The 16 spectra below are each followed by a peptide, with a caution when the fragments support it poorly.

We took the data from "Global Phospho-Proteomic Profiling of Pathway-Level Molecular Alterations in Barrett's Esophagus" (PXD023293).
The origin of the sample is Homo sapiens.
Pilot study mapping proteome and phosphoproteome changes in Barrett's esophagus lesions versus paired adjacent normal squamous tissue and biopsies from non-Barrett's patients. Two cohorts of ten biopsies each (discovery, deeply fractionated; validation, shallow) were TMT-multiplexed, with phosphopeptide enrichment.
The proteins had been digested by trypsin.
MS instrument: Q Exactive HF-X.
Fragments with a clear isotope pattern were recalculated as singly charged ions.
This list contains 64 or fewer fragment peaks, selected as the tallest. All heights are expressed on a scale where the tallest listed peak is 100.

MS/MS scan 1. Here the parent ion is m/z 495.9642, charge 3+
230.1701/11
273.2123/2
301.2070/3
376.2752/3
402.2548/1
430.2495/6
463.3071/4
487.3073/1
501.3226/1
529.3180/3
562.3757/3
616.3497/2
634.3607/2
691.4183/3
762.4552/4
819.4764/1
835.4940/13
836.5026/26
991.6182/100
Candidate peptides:
1) [TMT6plex]-ALGEEPK[TMT6plex]QR | 60%
2) [TMT6plex]-PAAPEVVESK[TMT6plex] picked at isotope +1 | 15%
Assigned peaks (first sequence): 301.2070 (b1); 273.2123 (a1); 230.1701 (tag ion)

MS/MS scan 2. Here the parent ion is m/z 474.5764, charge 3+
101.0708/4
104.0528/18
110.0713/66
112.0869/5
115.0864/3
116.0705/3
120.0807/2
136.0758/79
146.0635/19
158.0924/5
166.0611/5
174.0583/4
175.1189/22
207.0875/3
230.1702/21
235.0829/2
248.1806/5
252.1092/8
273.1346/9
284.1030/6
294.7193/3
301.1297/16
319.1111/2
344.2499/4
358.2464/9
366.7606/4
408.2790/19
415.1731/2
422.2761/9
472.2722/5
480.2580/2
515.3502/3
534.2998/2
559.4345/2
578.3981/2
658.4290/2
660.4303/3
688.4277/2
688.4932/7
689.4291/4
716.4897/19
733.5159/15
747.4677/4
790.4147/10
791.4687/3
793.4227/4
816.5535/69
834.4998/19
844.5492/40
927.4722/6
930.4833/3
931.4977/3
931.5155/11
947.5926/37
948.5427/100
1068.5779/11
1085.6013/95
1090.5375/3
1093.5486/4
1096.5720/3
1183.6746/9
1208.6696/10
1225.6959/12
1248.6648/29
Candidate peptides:
1) [Acetyl]-MYHNSSQK[TMT6plex]R | 99%
Monoisotopic mass: 1420.7084 Da
Assigned peaks: 175.1189 (y1); 660.4303 (y3); 747.4677 (y4); 834.4998 (y5); 948.5427 (y6); 1085.6013 (y7); 1248.6648 (y8); 174.0583 (b1); 158.0924 (y1-NH3); 515.3502 (y2-NH3); 931.5155 (y6-NH3); 1068.5779 (y7-NH3); 534.2998 (y7-H2O++); 319.1111 (b2-H2O); 146.0635 (a1); 252.1092 (internal HN); 273.1346 (internal YH-CO); 301.1297 (internal YH); 415.1731 (internal YHN); 101.0708 (Q immonium); 104.0528 (M immonium); 110.0713 (H immonium); 112.0869 (R-NH3 immonium); 136.0758 (Y immonium); 230.1702 (tag ion)

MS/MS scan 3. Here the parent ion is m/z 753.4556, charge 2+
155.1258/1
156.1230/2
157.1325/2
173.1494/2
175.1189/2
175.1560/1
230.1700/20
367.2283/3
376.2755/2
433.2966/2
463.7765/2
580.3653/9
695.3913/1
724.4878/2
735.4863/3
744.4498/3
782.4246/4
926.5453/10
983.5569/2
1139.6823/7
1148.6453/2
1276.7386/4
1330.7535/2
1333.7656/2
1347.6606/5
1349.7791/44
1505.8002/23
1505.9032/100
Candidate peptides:
1) [TMT6plex]-HK[TMT6plex]SDFGK[TMT6plex] | 99%
Monoisotopic mass: 1504.8970 Da
Assigned peaks: 376.2755 (y1); 433.2966 (y2); 580.3653 (y3); 695.3913 (y4); 782.4246 (y5); 1139.6823 (y6); 367.2283 (b1); 724.4878 (b2); 926.5453 (b4); 463.7765 (b4++); 744.4498 (parent-H2O++); 1505.9032 (parent); 230.1700 (tag ion)

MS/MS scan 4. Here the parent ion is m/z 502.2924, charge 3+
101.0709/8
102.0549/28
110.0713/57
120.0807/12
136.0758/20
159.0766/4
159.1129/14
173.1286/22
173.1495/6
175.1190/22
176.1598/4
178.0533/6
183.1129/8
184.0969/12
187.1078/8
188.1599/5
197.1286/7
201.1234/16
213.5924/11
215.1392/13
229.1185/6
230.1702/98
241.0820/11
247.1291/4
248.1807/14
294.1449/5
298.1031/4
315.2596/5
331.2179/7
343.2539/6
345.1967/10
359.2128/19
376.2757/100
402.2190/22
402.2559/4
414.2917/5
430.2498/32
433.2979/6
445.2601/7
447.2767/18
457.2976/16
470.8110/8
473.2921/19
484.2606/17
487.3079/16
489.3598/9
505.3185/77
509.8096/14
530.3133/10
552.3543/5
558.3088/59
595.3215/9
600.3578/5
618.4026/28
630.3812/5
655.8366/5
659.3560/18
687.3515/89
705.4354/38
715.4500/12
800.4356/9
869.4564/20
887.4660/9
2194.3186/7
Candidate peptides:
1) [TMT6plex]-EAQELSLEK[TMT6plex] | 99%
Monoisotopic mass: 1503.8550 Da
Assigned peaks: 376.2757 (y1); 505.3185 (y2); 618.4026 (y3); 705.4354 (y4); 359.2128 (b1); 430.2498 (b2); 558.3088 (b3); 687.3515 (b4); 800.4356 (b5); 887.4660 (b6); 487.3079 (y2-H2O); 869.4564 (b6-H2O); 331.2179 (a1); 402.2559 (a2); 530.3133 (a3); 659.3560 (a4); 173.1286 (internal LS-CO); 183.1129 (internal LS-H2O); 201.1234 (internal LS); 101.0709 (Q immonium); 102.0549 (E immonium); 230.1702 (tag ion)

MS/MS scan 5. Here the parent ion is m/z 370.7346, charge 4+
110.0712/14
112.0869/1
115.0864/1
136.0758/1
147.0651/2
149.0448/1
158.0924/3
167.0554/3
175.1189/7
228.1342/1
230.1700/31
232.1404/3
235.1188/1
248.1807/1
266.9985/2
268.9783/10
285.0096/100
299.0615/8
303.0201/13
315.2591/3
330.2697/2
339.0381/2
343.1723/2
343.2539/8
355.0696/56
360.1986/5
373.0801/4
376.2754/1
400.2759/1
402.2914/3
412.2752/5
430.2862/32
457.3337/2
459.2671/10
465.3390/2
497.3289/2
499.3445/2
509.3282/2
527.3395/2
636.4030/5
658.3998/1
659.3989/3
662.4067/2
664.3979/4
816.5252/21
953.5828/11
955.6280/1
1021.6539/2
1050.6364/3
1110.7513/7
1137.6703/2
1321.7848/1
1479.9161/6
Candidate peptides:
1) [TMT6plex]-LSPHK[TMT6plex]VQGR | 99%
Monoisotopic mass: 1478.9087 Da
Assigned peaks: 175.1189 (y1); 232.1404 (y2); 360.1986 (y3); 459.2671 (y4); 816.5252 (y5); 953.5828 (y6); 1050.6364 (y7); 1137.6703 (y8); 343.2539 (b1); 430.2862 (b2); 527.3395 (b3); 664.3979 (b4); 1021.6539 (b5); 158.0924 (y1-NH3); 343.1723 (y3-NH3); 412.2752 (b2-H2O); 509.3282 (b3-H2O); 315.2591 (a1); 402.2914 (a2); 499.3445 (a3); 636.4030 (a4); 1479.9161 (parent); 110.0712 (H immonium); 112.0869 (R-NH3 immonium); 230.1700 (tag ion)

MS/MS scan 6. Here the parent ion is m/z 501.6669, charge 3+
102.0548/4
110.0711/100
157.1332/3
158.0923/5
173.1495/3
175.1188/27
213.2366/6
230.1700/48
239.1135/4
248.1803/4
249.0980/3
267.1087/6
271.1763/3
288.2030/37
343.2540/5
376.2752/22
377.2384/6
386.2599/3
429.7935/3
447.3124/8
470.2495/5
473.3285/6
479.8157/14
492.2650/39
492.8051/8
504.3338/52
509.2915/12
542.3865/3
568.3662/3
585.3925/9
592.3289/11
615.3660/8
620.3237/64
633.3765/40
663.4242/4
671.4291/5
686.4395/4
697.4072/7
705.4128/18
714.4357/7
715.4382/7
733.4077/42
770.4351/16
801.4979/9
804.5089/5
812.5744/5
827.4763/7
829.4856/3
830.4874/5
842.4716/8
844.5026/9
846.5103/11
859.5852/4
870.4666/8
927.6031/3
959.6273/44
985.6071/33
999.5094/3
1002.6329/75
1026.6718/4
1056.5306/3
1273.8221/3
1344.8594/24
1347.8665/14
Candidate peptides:
1) [TMT6plex]-K[TMT6plex]GPVSLSK[TMT6plex] | 65%
Assigned peaks: 376.2752 (y1); 663.4242 (y4); 927.6031 (b5); 230.1700 (tag ion)

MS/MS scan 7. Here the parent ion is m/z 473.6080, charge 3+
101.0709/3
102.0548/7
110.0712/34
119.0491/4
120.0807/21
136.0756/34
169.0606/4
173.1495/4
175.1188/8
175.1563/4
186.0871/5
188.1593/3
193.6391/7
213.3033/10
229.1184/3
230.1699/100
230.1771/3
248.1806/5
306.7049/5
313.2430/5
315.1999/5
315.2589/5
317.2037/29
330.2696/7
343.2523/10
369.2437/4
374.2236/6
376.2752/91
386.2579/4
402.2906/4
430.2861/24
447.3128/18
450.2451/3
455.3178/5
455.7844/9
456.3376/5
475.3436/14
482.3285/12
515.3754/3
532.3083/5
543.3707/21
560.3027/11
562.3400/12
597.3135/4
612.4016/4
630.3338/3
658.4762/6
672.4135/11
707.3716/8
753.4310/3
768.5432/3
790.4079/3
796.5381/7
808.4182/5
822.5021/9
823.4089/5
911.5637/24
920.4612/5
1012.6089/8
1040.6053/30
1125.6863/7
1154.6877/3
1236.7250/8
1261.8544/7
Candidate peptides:
1) [TMT6plex]-RLPPEFFQR | 90%
Monoisotopic mass: 1417.8033 Da
Assigned peaks: 175.1188 (y1); 450.2451 (y3); 597.3135 (y4); 823.4089 (y6); 920.4612 (y7); 193.6391 (b1++); 822.5021 (b5); 482.3285 (b2-NH3); 101.0709 (Q immonium); 102.0548 (E immonium); 120.0807 (F immonium); 230.1699 (tag ion)

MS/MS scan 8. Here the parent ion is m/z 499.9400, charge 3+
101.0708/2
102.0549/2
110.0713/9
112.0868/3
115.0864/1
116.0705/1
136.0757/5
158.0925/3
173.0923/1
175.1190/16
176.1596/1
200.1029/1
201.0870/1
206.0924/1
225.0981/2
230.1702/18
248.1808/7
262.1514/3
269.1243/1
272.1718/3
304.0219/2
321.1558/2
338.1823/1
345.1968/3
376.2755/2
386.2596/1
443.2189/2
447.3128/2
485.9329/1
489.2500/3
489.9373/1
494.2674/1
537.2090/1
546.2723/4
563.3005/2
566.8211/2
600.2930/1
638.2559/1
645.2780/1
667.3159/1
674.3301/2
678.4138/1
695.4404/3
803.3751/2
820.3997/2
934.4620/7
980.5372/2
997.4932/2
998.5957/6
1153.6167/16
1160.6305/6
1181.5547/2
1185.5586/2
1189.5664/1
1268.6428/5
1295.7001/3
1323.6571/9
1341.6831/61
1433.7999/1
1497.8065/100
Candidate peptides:
1) [TMT6plex]-DGSGQEK[TMT6plex]YR | 99%
Monoisotopic mass: 1496.7989 Da
Assigned peaks: 175.1190 (y1); 338.1823 (y2); 695.4404 (y3); 1153.6167 (y8); 345.1968 (b1); 489.2500 (b3); 546.2723 (b4); 674.3301 (b5); 803.3751 (b6); 1160.6305 (b7); 158.0925 (y1-NH3); 321.1558 (y2-NH3); 678.4138 (y3-NH3); 494.2674 (parent-NH3+++); 1497.8065 (parent); 101.0708 (Q immonium); 102.0549 (E immonium); 112.0868 (R-NH3 immonium); 136.0757 (Y immonium); 230.1702 (tag ion)

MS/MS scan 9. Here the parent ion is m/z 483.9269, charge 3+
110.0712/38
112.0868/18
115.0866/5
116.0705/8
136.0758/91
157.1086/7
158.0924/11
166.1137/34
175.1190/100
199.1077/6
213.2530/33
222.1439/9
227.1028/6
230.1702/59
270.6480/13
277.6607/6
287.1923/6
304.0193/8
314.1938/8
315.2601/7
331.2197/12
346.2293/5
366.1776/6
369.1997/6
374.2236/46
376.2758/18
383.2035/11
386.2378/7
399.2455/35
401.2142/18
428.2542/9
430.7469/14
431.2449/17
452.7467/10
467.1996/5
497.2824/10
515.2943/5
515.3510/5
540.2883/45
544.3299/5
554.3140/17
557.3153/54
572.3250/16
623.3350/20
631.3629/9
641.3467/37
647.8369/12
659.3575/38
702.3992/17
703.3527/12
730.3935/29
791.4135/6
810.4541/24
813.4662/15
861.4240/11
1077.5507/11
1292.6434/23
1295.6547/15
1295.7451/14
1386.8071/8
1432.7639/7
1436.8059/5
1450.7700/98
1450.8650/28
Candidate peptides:
1) [TMT6plex]-GSPTSAYPERR | 99%
Monoisotopic mass: 1448.7575 Da
Assigned peaks: 175.1190 (y1); 331.2197 (y2); 166.1137 (y2++); 557.3153 (y4); 791.4135 (y6); 287.1923 (b1); 374.2236 (b2); 572.3250 (b4); 659.3575 (b5); 730.3935 (b6); 157.1086 (y1-H2O); 158.0924 (y1-NH3); 314.1938 (y2-NH3); 540.2883 (y4-NH3); 270.6480 (y4-NH3++); 703.3527 (y5-NH3); 861.4240 (y7-NH3); 554.3140 (b4-H2O); 641.3467 (b5-H2O); 346.2293 (a2); 544.3299 (a4); 631.3629 (a5); 702.3992 (a6); 199.1077 (internal PT); 227.1028 (internal PE); 383.2035 (internal PER); 112.0868 (R-NH3 immonium); 136.0758 (Y immonium); 230.1702 (tag ion)

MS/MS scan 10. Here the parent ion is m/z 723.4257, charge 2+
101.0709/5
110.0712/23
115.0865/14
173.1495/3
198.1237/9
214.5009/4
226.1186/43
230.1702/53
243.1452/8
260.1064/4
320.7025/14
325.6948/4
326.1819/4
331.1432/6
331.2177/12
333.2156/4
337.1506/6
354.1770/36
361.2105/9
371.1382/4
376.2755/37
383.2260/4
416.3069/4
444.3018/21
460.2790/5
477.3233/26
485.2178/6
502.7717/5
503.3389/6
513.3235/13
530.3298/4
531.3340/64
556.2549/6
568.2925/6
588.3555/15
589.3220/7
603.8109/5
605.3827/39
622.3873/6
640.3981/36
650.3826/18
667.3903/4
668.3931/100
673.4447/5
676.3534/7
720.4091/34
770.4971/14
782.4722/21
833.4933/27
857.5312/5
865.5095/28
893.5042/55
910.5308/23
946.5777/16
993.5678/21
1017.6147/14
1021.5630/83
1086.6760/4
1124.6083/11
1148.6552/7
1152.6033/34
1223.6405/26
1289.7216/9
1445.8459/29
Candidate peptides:
1) [TMT6plex]-MVESPPSLK[TMT6plex] | 90%
Monoisotopic mass: 1444.8365 Da
Assigned peaks: 376.2755 (y1); 673.4447 (y4); 770.4971 (y5); 857.5312 (y6); 361.2105 (b1); 460.2790 (b2); 589.3220 (b3); 676.3534 (b4); 333.2156 (a1); 1445.8459 (parent); 230.1702 (tag ion)

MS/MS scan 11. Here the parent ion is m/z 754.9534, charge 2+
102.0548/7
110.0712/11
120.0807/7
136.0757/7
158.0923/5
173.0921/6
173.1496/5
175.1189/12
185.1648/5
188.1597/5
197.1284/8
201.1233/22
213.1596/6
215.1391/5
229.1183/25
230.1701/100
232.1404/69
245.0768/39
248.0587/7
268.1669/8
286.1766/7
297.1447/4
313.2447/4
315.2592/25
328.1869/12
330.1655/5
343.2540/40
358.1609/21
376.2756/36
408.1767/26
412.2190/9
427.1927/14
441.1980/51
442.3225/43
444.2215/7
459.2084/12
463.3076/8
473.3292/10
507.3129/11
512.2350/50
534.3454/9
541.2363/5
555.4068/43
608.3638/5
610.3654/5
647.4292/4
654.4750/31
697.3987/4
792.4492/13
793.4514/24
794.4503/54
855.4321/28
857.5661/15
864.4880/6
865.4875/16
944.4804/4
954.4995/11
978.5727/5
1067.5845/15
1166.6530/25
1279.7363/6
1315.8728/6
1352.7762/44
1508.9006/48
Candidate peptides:
1) [TMT6plex]-IVIVPSLNPDGR | 99%
Monoisotopic mass: 1507.8925 Da
Assigned peaks: 175.1189 (y1); 232.1404 (y2); 444.2215 (y4); 855.4321 (y8); 954.4995 (y9); 1067.5845 (y10); 1166.6530 (y11); 343.2540 (b1); 442.3225 (b2); 555.4068 (b3); 654.4750 (b4); 158.0923 (y1-NH3); 427.1927 (y4-NH3); 541.2363 (y5-NH3); 315.2592 (a1); 1508.9006 (parent); 412.2190 (internal PSLN); 230.1701 (tag ion)

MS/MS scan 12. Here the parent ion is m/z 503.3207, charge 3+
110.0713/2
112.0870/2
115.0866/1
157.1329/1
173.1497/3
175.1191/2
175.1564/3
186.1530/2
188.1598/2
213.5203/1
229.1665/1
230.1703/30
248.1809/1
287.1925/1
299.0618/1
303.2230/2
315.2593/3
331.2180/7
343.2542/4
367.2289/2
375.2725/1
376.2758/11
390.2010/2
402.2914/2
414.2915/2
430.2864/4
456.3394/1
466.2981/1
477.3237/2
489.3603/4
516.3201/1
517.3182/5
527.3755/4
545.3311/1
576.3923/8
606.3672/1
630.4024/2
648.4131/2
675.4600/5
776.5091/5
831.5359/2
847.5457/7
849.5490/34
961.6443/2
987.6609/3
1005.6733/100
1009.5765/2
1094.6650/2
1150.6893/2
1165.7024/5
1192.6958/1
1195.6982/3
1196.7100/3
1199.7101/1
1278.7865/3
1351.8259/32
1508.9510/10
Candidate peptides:
1) [TMT6plex]-IAMK[TMT6plex]ETK[TMT6plex] | 90%
Monoisotopic mass: 1506.9412 Da
Assigned peaks: 376.2758 (y1); 477.3237 (y2); 606.3672 (y3); 1094.6650 (y5); 1165.7024 (y6); 343.2542 (b1); 414.2915 (b2); 545.3311 (b3); 516.3201 (b5++); 315.2593 (a1); 230.1703 (tag ion)

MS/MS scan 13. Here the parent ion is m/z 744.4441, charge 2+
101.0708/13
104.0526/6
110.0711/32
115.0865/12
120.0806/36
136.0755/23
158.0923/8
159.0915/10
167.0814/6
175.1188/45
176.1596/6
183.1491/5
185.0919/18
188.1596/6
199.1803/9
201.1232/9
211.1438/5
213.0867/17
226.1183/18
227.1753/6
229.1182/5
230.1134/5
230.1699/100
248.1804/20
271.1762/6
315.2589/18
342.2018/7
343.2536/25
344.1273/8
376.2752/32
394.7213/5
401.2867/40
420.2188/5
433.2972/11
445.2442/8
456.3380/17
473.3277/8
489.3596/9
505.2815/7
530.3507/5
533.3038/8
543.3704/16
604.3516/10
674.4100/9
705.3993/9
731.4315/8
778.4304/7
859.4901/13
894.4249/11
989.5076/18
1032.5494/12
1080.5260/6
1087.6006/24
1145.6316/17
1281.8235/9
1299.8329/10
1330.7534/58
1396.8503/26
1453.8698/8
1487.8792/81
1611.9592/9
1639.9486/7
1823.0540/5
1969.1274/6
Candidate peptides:
1) [TMT6plex]-LLSMGQLDLLR | 99%
Monoisotopic mass: 1486.8744 Da
Assigned peaks: 175.1188 (y1); 401.2867 (y3); 1032.5494 (y9); 1145.6316 (y10); 343.2536 (b1); 456.3380 (b2); 543.3704 (b3); 674.4100 (b4); 731.4315 (b5); 859.4901 (b6); 1087.6006 (b8); 158.0923 (y1-NH3); 271.1762 (y2-NH3); 315.2589 (a1); 1487.8792 (parent); 342.2018 (internal LDL); 101.0708 (Q immonium); 104.0526 (M immonium); 230.1699 (tag ion)

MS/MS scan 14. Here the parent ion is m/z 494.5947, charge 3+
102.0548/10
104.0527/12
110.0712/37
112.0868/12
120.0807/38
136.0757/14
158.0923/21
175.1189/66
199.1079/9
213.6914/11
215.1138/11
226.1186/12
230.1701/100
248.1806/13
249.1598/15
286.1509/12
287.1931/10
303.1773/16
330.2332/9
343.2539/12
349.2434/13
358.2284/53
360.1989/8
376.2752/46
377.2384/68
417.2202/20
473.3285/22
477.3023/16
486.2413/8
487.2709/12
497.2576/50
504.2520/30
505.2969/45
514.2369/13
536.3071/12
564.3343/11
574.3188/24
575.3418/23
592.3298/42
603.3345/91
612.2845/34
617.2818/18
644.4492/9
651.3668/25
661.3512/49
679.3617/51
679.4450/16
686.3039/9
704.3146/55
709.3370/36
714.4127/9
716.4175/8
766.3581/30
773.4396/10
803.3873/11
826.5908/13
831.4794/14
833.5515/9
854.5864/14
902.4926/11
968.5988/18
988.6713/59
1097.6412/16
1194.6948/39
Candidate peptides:
1) [TMT6plex]-FPELGPDGHQR | 99%
Monoisotopic mass: 1480.7626 Da
Assigned peaks: 175.1189 (y1); 303.1773 (y2); 497.2576 (y4); 612.2845 (y5); 709.3370 (y6); 766.3581 (y7); 377.2384 (b1); 603.3345 (b3); 716.4175 (b4); 773.4396 (b5); 158.0923 (y1-NH3); 286.1509 (y2-NH3); 349.2434 (a1); 575.3418 (a3); 102.0548 (E immonium); 110.0712 (H immonium); 112.0868 (R-NH3 immonium); 120.0807 (F immonium); 230.1701 (tag ion)

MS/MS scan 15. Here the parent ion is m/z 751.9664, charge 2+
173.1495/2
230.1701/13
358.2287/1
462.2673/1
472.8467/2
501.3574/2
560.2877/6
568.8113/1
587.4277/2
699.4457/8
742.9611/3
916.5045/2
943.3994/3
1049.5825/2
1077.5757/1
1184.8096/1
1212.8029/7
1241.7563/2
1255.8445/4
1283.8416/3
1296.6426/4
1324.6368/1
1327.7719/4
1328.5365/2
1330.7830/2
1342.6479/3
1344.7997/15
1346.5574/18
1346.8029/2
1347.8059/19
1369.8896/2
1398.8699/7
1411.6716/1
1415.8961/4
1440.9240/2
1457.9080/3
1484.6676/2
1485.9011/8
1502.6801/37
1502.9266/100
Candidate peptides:
1) [TMT6plex]-K[TMT6plex]K[TMT6plex]GPNANS | 90%
Monoisotopic mass: 1501.9185 Da
Assigned peaks: 916.5045 (y7); 587.4277 (b1); 1212.8029 (b5); 1283.8416 (b6); 699.4457 (b7++); 1184.8096 (a5); 1255.8445 (a6); 742.9611 (parent-H2O++); 1502.9266 (parent); 230.1701 (tag ion)

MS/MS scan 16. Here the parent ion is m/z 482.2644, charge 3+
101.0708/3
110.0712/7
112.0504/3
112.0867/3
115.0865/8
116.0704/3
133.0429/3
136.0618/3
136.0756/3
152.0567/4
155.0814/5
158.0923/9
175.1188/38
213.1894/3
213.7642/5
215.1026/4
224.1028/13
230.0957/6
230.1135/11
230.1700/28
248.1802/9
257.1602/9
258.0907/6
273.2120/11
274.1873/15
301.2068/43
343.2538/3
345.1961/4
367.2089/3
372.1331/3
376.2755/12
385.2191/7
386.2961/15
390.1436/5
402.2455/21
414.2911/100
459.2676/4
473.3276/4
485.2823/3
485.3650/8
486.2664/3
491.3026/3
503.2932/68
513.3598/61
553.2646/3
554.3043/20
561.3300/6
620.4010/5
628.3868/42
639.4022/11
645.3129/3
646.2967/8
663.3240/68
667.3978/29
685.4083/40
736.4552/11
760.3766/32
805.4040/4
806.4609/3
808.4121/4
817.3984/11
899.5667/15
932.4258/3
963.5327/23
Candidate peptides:
1) [TMT6plex]-ALVDGPC[Carbamidomethyl]TQVR | 99%
Monoisotopic mass: 1443.7707 Da
Assigned peaks: 175.1188 (y1); 274.1873 (y2); 402.2455 (y3); 503.2932 (y4); 663.3240 (y5); 760.3766 (y6); 817.3984 (y7); 932.4258 (y8); 301.2068 (b1); 414.2911 (b2); 513.3598 (b3); 628.3868 (b4); 685.4083 (b5); 158.0923 (y1-NH3); 257.1602 (y2-NH3); 385.2191 (y3-NH3); 485.2823 (y4-H2O); 486.2664 (y4-NH3); 645.3129 (y5-H2O); 646.2967 (y5-NH3); 667.3978 (b5-H2O); 273.2120 (a1); 386.2961 (a2); 485.3650 (a3); 155.0814 (internal GP); 215.1026 (internal VD); 230.0957 (internal PC[Carbamidomethyl]-CO); 230.1135 (internal TQ); 258.0907 (internal PC[Carbamidomethyl]); 372.1331 (internal C[Carbamidomethyl]TQ-H2O); 390.1436 (internal C[Carbamidomethyl]TQ); 101.0708 (Q immonium); 112.0867 (R-NH3 immonium); 133.0429 (C(cam) immonium); 230.1700 (tag ion)